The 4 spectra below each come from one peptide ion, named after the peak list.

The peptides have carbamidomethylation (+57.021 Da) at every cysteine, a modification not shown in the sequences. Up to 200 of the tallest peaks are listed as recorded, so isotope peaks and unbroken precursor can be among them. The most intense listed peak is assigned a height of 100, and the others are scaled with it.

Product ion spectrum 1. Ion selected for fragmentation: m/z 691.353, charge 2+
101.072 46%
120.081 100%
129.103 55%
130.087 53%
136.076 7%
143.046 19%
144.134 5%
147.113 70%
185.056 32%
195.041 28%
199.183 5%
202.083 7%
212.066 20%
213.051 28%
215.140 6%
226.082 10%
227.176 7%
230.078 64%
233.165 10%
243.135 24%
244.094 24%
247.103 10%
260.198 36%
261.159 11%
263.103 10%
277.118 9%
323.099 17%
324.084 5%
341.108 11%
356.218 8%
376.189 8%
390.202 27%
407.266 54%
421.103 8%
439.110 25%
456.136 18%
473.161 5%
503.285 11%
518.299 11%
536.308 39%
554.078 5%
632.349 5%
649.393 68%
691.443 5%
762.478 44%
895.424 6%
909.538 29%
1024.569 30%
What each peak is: y1 147.113; y2 260.198; y3 407.266; y4 536.308; y5 649.393; y6 762.478; y7 909.538; y8 1024.569; b2 230.078; b4 473.161; y1-H2O 129.103; y1-NH3 130.087; y4-H2O 518.299; b2-H2O 212.066; b2-NH3 213.051; b3-NH3 341.108; b4-NH3 456.136; a2 202.083; internal IE-CO 215.140; internal II 227.176; internal FI-CO 233.165; internal IE 243.135; internal QD 244.094; internal FI 261.159; internal DF 263.103; internal EF 277.118; internal IIE 356.218; internal DFI 376.189; internal IEF 390.202; internal FIIE 503.285; imm. Q 101.072; imm. F 120.081
Best hit: DNQDFIIEFLK (confidence 99%)
Elemental formula: C64H96N14O20; Theoretical neutral mass: 1380.6925 Da; Matched intensity: 83%; Protein: Uncharacterized protein (SMACR_05207, A0A8S8ZTU8); Order not fixed by the main ion series: D1-N2

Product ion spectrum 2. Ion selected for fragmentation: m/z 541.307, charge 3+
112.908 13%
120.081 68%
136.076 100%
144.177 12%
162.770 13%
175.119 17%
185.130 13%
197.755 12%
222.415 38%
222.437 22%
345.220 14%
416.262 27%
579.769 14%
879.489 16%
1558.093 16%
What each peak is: y1 175.119; y3 345.220; y4 416.262; b2 185.130; imm. F 120.081; imm. Y 136.076
Best hit: LAFAQVIYSNVAGIR (confidence 90%)
Elemental formula: C75H120N20O20; Theoretical neutral mass: 1620.8988 Da; Matched intensity: 61%; Protein: Survival factor 1 (SMACR_01812, A0A8S9A091); Order not fixed by the main ion series: L1-A2, F3-V11, G13-I14

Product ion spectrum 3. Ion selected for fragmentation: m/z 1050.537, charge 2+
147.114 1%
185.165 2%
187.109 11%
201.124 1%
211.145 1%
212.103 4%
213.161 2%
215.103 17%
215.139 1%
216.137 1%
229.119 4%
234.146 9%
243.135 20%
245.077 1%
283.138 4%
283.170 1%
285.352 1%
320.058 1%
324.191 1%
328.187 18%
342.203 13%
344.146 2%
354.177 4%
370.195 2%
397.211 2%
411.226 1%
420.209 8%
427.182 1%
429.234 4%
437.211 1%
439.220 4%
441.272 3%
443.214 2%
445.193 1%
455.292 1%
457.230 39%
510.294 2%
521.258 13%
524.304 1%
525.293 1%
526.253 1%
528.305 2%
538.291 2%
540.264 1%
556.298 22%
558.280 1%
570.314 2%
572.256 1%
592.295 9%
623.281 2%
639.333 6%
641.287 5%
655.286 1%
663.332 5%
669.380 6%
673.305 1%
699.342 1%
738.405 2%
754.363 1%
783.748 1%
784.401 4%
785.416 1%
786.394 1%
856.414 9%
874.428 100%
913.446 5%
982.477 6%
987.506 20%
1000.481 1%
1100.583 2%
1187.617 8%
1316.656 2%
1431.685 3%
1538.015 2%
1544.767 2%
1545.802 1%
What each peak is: y1 147.114; y2 234.146; y4 420.209; y5 521.258; y6 592.295; y7 663.332; y9 874.428; y10 987.506; y11 1100.583; y12 1187.617; y13 1316.656; y14 1431.685; y15 1544.767; b2 215.103; b3 328.187; b4 457.230; b5 556.298; b6 669.380; b7 784.401; b8 913.446; b9 1000.481; y2-H2O 216.137; y9-H2O 856.414; b4-H2O 439.220; b5-H2O 538.291; b9-H2O 982.477; a2 187.109; a4 429.234; a5 528.305; internal VL-CO 185.165; internal SL 201.124; internal IP 211.145; internal PN 212.103; internal VL 213.161; internal LE-CO 215.139; internal EV 229.119; internal LE 243.135; internal DE 245.077; internal PNA 283.138; internal VLE-H2O 324.191; internal VLE 342.203; internal PNAA 354.177; internal VLEV 441.272; internal LDES 445.193
Best hit: DVLEVLDESLIPNAATGESK (confidence 99%)
Elemental formula: C90H150N22O35; Theoretical neutral mass: 2099.0634 Da; Matched intensity: 88%; Protein: 14-3-3 domain-containing protein (SMACR_04577, A0A8S9A2I6); Order not fixed by the main ion series: D1-V2, P12-N13, G17-E18

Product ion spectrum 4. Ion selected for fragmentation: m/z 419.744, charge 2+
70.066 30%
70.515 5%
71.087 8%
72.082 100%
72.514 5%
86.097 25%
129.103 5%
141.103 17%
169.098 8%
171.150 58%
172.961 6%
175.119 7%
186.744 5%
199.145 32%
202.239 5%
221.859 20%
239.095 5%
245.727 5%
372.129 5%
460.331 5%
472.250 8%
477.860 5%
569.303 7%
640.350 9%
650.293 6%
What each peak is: y1 175.119; y4 472.250; y5 569.303; y6 640.350; b2 199.145; a2 171.150; internal AP-CO 141.103; internal AP 169.098; imm. P 70.066; imm. V 72.082
Best hit: VVAPPAER (confidence 98%)
Elemental formula: C37H63N11O11; Theoretical neutral mass: 837.4709 Da; Matched intensity: 71%; Protein: Eukaryotic translation initiation factor 3 subunit A (TIF32, A0A8S8ZVP5); Order not fixed by the main ion series: P5-E7

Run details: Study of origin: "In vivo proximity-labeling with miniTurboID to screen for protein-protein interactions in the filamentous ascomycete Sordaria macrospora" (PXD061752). Organism(s): Sordaria macrospora. The sample was digested using trypsin. MS/MS acquired on Q Exactive HF. Fragments with a clear isotope pattern were recalculated as singly charged ions.